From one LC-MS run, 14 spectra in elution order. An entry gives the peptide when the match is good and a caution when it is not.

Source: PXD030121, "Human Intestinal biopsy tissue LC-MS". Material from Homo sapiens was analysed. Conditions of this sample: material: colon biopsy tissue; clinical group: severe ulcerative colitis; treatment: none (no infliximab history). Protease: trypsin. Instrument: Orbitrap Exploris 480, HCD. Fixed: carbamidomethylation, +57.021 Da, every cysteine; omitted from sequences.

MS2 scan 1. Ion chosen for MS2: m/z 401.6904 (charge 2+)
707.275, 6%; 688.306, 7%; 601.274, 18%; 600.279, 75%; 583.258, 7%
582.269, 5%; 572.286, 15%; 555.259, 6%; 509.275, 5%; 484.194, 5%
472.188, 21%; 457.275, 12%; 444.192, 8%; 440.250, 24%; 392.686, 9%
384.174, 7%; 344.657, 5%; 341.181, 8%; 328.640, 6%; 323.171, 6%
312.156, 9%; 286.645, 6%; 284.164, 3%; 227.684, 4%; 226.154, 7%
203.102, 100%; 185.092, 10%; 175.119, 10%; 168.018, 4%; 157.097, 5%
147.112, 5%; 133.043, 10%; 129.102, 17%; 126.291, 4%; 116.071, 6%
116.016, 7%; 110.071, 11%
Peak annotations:
immonium C(cam)	133.043
y2-H2O	185.092
y2	203.102
b2	226.154
int PDV	312.156
b3-H2O	323.171
b3	341.181
precursor-H2O++	392.686
b4	440.250
y4-H2O	444.192
a5	572.286
b5-H2O	582.269
b5-NH3	583.258
b5	600.279
First choice: KPDVCPS
Confidence in the match: good
Formula: C33H55N9O12S
Calculated monoisotopic mass: 801.3691 Da
Mass error: -3.5 ppm
Intensity explained: 62%
Order not shown by the fragments: K1-P2, P6-S7

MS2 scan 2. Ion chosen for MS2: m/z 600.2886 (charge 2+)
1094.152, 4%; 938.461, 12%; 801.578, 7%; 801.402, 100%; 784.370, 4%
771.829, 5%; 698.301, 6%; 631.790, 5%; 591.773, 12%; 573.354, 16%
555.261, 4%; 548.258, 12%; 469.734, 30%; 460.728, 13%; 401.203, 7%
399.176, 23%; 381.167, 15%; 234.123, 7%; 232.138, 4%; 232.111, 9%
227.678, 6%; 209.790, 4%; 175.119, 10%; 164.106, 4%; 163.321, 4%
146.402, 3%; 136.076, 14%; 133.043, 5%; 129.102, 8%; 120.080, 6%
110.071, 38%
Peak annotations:
immonium H	110.071
immonium F	120.080
immonium C(cam)	133.043
y1	175.119
a2	234.123
b3-H2O	381.167
b3	399.176
y6++	401.203
y7++	469.734
precursor-NH3++	591.773
y6-NH3	784.370
y6	801.402
y7	938.461
First choice: NFHPQCLQR
Confidence in the match: fair

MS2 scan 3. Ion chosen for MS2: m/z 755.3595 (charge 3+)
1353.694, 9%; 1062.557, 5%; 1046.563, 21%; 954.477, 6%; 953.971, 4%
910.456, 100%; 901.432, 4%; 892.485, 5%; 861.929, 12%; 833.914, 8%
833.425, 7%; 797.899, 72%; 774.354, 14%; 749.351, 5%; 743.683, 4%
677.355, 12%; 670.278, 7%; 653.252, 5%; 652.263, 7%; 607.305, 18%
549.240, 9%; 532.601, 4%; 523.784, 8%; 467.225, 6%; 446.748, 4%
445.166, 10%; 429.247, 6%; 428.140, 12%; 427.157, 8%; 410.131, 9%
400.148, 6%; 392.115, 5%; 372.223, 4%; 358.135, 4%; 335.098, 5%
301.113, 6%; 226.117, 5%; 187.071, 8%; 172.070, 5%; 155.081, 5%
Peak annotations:
int PG	155.081
int NG	172.070
b2	187.071
int PGA	226.117
b3	301.113
b4	358.135
y4	372.223
b5-H2O	427.157
b5-NH3	428.140
y5	429.247
b5	445.166
y10++	446.748
int PGAP[Oxidation]GA	467.225
y12++	523.784
int P[Oxidation]GAP[Oxidation]GH	549.240
b8-H2O	652.263
b8-NH3	653.252
b8	670.278
precursor-H2O+++	749.351
y18++	797.899
y19++	833.425
y20++	861.929
y10	892.485
y21++	910.456
y22++	953.971
y22++ 13C	954.477
y12	1046.563
y15	1353.694
First choice: GENGSPGAP[Oxidation]GAP[Oxidation]GHPGPP[Oxidation]GPVGPAGK
Confidence in the match: speculative

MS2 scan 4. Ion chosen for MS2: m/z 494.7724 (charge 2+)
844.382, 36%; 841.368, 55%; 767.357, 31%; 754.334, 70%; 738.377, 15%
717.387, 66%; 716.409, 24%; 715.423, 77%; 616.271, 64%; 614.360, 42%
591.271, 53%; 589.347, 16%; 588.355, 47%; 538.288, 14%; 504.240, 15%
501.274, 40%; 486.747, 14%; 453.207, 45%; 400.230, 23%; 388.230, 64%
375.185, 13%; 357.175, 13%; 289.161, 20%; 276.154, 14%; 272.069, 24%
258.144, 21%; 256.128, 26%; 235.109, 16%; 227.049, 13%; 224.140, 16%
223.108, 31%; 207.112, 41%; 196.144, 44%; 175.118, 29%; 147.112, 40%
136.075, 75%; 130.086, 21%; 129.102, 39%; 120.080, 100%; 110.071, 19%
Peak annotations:
y1	175.118
b3-H2O	256.128
b4-H2O	357.175
b4	375.185
y3	400.230
y4	501.274
y5	614.360
First choice: SSVTITPQR
Confidence in the match: firm
Formula: C41H73N13O15
Calculated monoisotopic mass: 987.5349 Da
Mass error: -4.7 ppm
Intensity explained: 13%
Order not shown by the fragments: S1-T4, P7-Q8

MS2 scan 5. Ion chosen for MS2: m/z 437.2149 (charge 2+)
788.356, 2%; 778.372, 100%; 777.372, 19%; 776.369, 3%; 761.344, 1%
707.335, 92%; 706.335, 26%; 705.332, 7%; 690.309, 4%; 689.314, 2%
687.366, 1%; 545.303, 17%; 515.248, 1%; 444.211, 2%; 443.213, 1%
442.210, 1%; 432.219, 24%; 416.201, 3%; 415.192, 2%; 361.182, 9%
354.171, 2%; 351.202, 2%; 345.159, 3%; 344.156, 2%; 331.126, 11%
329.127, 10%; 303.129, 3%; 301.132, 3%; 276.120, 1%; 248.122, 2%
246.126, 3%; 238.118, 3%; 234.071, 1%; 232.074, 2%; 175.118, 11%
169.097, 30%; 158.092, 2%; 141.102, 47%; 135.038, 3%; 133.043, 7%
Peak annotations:
immonium C(cam)	133.043
a2	141.102
y1-NH3	158.092
b2	169.097
y1	175.118
a3	301.132
b3	329.127
y3-NH3	344.156
int ACI	345.159
y3	361.182
y4-NH3	415.192
y4	432.219
b4	442.210
y5	545.303
y6	705.332
y7	776.369
First choice: PACIAGER
Confidence in the match: firm
Formula: C35H60N12O12S
Calculated monoisotopic mass: 872.4174 Da
Mass error: -2.5 ppm
Intensity explained: 38%
Order not shown by the fragments: G6-E7

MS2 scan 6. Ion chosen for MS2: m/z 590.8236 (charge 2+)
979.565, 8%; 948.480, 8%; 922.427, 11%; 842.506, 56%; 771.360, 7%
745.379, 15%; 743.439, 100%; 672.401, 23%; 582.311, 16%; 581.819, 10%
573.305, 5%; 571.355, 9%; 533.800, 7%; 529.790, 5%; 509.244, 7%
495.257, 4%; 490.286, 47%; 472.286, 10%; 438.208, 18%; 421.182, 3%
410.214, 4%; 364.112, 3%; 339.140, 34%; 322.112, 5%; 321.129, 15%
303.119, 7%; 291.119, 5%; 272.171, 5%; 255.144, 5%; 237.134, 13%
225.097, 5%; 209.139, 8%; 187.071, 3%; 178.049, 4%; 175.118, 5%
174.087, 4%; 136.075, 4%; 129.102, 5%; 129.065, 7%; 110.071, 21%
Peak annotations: none made
First choice: not identified

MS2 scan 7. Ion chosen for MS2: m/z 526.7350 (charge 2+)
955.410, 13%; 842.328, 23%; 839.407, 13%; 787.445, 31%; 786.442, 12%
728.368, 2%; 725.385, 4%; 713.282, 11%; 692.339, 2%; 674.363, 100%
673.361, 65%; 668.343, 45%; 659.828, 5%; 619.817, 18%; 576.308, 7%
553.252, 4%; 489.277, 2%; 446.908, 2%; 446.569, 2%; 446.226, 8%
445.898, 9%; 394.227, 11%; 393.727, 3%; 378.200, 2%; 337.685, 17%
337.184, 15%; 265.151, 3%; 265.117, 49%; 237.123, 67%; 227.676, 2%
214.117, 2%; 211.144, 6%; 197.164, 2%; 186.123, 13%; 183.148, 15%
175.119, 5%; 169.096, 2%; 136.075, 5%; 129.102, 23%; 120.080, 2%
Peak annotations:
immonium F	120.080
y1	175.119
a2	183.148
b2	211.144
y4	553.252
y5	713.282
y6	842.328
y7	955.410
First choice: PLECACFR
Confidence in the match: good
Formula: C44H69N13O13S2
Calculated monoisotopic mass: 1051.4579 Da
Mass error: -2.3 ppm
Intensity explained: 13%
Order not shown by the fragments: A5-F7

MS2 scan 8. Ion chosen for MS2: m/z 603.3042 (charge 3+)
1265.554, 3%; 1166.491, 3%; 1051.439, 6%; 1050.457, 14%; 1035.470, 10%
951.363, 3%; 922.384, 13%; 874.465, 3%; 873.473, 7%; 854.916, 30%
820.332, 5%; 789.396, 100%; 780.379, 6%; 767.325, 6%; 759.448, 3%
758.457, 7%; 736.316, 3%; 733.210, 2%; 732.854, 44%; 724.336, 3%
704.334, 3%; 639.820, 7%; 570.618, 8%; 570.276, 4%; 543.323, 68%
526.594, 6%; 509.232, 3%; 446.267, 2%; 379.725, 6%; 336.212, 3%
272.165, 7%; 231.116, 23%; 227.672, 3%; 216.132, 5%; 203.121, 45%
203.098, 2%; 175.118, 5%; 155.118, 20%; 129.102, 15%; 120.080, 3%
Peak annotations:
y1	175.118
a2	203.121
int SK	216.132
b2	231.116
y5++	272.165
y6++	336.212
y7++	379.725
y4	446.267
y5	543.323
y16+++	570.276
y13++	704.334
y14-NH3++	724.336
y14++	732.854
y7	758.457
b7	767.325
y15-H2O++	780.379
y15++	789.396
y16++	854.916
y8	873.473
b10	1050.457
First choice: VMLGETNPADSKPGTIR with a sodium ion in place of a proton (+21.982 Da); the site is not settled
Confidence in the match: good

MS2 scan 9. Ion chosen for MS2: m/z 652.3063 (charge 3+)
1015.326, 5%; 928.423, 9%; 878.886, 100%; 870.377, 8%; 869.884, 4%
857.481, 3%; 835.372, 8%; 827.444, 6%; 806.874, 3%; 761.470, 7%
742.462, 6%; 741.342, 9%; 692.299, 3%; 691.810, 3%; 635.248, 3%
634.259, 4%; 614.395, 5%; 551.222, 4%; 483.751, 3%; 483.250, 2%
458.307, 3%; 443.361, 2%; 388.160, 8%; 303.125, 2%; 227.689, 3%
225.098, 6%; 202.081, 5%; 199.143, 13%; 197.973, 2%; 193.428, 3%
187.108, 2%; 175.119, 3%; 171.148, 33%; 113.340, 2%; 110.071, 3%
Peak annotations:
a2	171.148
y1	175.119
int VS	187.108
b2	199.143
y4	458.307
y6	614.395
y12++	691.810
y13++	741.342
y7	742.462
y15++	835.372
y8	857.481
y16-H2O++	869.884
y16-NH3++	870.377
y16++	878.886
y17++	928.423
First choice: VVSGMVNCNDDQGVLLGR with a sodium ion in place of a proton (+21.982 Da); the site is not settled
Confidence in the match: good

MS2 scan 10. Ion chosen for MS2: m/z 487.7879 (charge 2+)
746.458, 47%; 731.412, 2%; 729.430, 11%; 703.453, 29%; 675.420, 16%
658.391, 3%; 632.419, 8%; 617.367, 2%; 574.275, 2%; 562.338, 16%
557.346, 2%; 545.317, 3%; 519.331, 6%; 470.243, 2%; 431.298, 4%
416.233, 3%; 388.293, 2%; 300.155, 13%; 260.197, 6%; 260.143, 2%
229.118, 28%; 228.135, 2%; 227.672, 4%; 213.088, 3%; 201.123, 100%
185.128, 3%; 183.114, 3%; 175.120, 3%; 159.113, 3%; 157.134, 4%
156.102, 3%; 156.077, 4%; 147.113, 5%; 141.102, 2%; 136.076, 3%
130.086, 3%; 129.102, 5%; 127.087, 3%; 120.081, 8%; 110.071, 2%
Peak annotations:
y1-H2O	129.102
y1-NH3	130.086
y1	147.113
int IA-CO	157.134
int IA	185.128
a2	201.123
b2	229.118
y2	260.197
b3	300.155
int LMK[Carbamyl]	416.233
y3	431.298
y4-NH3	545.317
y4	562.338
y5-NH3	658.391
y5	675.420
y6-NH3	729.430
y6	746.458
First choice: DIALMK[Carbamyl]LK
Confidence in the match: good
Formula: C43H79N11O12S
Calculated monoisotopic mass: 973.5630 Da
Mass error: -1.8 ppm
Intensity explained: 73%
Order not shown by the fragments: D1-I2

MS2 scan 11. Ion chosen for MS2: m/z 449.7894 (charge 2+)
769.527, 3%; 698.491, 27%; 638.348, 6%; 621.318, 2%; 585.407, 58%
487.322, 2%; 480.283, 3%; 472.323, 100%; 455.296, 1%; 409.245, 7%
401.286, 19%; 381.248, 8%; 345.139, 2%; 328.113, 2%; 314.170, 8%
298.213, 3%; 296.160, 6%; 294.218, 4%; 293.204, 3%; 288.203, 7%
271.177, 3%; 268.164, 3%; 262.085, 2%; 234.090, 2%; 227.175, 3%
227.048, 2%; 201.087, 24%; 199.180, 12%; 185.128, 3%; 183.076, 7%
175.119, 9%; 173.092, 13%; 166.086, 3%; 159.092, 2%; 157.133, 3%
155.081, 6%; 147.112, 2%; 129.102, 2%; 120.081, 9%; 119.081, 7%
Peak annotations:
int AL-CO	157.133
a2	173.092
y1	175.119
b2-H2O	183.076
int AL	185.128
int LI-CO	199.180
b2	201.087
int LI	227.175
y2-NH3	271.177
y2	288.203
y5++	293.204
b3-H2O	296.160
int ALI	298.213
b3	314.170
y3	401.286
b4-H2O	409.245
y4-NH3	455.296
y4	472.323
b5-H2O	480.283
y5	585.407
y6	698.491
y7	769.527
First choice: EALIALLR
Confidence in the match: firm
Formula: C41H75N11O11
Calculated monoisotopic mass: 897.5648 Da
Mass error: -0.6 ppm
Intensity explained: 83%
Order not shown by the fragments: none

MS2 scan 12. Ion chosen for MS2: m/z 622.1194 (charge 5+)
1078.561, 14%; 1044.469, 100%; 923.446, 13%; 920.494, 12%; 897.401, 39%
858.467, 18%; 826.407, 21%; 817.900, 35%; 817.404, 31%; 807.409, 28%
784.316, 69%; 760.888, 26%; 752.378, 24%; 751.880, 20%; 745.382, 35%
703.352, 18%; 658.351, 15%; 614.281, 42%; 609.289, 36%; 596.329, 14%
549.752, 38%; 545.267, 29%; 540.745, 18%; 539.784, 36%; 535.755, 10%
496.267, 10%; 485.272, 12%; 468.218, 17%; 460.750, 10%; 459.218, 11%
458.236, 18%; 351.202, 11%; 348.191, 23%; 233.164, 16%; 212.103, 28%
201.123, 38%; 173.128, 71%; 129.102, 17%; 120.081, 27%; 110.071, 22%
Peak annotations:
immonium H	110.071
y1-H2O	129.102
y8++	460.750
b5	485.272
y9++	496.267
y10++	539.784
b16+++	545.267
y11++	596.329
y6-NH3	703.352
b15++	751.880
b15++ 13C	752.378
y7	807.409
b16++	817.404
b16++ 13C	817.900
y8	920.494
y10	1078.561
First choice: KVADALT[Dehydrated]NAVAHVDDMPNALSALSDLHAHK
Confidence in the match: speculative
Next best: KVADALTNAVAHVD[Dehydrated]DMPNALSALSDLHAHK, speculative; KVADALTNAVAHVDD[Dehydrated]MPNALSALSDLHAHK, speculative

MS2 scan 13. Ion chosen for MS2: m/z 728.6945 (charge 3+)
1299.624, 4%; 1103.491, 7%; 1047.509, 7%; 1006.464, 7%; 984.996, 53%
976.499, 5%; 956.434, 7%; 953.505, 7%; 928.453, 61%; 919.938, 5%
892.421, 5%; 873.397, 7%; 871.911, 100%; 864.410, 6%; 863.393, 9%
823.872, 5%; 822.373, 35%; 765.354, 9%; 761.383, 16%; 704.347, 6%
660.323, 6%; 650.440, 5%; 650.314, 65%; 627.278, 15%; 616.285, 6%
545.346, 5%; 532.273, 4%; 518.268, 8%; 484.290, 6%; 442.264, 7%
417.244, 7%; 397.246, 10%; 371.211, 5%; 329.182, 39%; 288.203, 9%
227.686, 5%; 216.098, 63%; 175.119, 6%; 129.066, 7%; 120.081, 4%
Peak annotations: none made
First choice: no reliable match

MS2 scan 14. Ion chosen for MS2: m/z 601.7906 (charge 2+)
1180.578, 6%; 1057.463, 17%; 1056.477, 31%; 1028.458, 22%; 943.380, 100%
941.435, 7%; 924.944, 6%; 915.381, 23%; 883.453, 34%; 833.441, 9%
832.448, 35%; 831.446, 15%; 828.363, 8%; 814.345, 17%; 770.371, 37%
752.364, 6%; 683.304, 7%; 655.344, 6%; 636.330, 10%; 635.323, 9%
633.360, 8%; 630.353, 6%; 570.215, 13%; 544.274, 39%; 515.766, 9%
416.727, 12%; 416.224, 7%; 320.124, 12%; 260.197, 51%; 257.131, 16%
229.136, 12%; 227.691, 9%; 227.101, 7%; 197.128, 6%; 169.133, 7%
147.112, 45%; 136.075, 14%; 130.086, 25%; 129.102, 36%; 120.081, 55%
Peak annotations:
immonium F	120.081
y1-H2O	129.102
y1-NH3	130.086
y1	147.112
y2	260.197
b3	320.124
y8++	515.766
y9++	544.274
b5	570.215
y5	633.360
b6	683.304
y6-H2O	752.364
y6	770.371
b7	814.345
y7	883.453
b8	943.380
b9	1056.477
First choice: DGFIDLMELK and a sodium ion in place of a proton (+21.982 Da), position not fixed by the fragments
Confidence in the match: good